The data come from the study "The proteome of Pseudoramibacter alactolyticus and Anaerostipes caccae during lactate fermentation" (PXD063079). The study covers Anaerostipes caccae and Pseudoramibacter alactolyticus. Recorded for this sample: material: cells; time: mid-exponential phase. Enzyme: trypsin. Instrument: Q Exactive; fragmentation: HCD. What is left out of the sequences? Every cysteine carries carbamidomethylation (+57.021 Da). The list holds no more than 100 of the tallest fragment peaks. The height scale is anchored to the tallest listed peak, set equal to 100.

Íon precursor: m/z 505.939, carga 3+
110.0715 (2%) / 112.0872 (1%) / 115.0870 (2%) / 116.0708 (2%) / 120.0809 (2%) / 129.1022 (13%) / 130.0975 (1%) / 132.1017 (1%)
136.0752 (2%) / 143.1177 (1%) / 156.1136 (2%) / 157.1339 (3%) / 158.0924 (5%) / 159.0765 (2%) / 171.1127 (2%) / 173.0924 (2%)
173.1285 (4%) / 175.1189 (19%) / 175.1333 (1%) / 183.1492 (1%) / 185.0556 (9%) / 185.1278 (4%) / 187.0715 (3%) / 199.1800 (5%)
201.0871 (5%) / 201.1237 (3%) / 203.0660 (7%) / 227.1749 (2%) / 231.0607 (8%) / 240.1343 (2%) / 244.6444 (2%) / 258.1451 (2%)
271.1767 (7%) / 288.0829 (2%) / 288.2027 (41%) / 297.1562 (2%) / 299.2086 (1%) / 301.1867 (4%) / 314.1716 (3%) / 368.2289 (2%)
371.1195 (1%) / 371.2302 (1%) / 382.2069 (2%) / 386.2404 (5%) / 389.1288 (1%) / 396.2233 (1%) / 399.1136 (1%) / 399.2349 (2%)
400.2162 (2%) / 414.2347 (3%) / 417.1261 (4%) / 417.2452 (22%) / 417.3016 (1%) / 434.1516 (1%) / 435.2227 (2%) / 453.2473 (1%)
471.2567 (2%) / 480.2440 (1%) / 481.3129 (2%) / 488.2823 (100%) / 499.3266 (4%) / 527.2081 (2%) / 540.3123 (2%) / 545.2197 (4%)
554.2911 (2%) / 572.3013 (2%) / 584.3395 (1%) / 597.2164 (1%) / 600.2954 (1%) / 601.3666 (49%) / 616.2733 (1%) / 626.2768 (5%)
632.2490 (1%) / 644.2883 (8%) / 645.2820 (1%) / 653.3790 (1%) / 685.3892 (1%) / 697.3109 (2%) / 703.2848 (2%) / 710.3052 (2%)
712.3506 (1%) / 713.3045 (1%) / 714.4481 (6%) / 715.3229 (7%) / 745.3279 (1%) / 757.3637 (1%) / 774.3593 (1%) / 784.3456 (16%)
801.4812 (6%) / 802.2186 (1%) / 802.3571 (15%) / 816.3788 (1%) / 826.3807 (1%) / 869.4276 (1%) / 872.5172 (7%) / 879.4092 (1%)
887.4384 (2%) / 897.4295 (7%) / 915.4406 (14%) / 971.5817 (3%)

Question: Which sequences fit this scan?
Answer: DDGEKVASLIAELR [0.99]

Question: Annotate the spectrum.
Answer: 488.2823 (y4) | 601.3666 (y5) | 288.2027 (y2) | 417.2452 (y3) | 175.1189 (y1) | 784.3456 (b8-18) | 802.3571 (b8) | 915.4406 (b9) | 231.0607 (b2) | 644.2883 (b6) | 271.1767 (y2-17) | 715.3229 (b7) | 872.5172 (y8) | 897.4295 (b9-18) | 203.0660 (a2) | 801.4812 (y7) | 714.4481 (y6) | 199.1800 (int LI-28) | 201.0871 (int AE) | 386.2404 (int KVAS) | 626.2768 (b6-18) | 158.0924 (y1-17) | 173.1285 (int SL-28) | 545.2197 (b5) | 417.1261 (b4) | 185.1278 (int IA) | 301.1867 (y5^2) | 187.0715 (int GE) | 971.5817 (y9) | 157.1339 (int IA-28) | 201.1237 (int SL) | 314.1716 (int IAE) | 414.2347 (int GEKV) | 288.0829 (b3) | 159.0765 (int AS) | 240.1343 (int EK-18) | 173.0924 (int AE-28) | 171.1127 (int VA) | 399.2349 (y3-18) | 697.3109 (b7-18) | 471.2567 (y4-17) | 227.1749 (int LI) | 258.1451 (int EK) | 527.2081 (b5-18) | 400.2162 (y3-17) | 244.6444 (y4^2) | 299.2086 (int KVA) | 584.3395 (y5-17) | 389.1288 (a4) | 371.2302 (int VASL) | 399.1136 (b4-18) | 774.3593 (a8) | 143.1177 (int VA-28) | 112.0872 (immonium R-17)

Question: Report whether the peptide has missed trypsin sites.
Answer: The number of missed sites is 1: after K5.